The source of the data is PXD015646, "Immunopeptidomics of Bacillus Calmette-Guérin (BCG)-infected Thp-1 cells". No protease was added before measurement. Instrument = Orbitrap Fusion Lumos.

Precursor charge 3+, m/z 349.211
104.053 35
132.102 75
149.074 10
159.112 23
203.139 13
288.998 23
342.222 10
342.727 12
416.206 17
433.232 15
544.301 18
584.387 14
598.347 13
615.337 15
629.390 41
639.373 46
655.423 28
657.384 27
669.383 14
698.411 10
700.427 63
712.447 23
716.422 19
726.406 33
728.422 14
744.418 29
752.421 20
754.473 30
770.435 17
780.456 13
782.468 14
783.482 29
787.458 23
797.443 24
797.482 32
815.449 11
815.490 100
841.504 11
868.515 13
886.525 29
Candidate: MQRKLSVAL (60%) / MQRKLSVAI (40%)
Measured neutral mass: 1044.611 Da
Fragment assignments for the first candidate: {"132.10": "y1", "639.37": "b5-H2O", "629.39": "a5", "104.05": "Imm-M", "726.41": "b6-H2O", "744.42": "b6", "657.38": "b5", "716.42": "a6", "544.30": "b4", "416.21": "b3", "203.14": "y2"}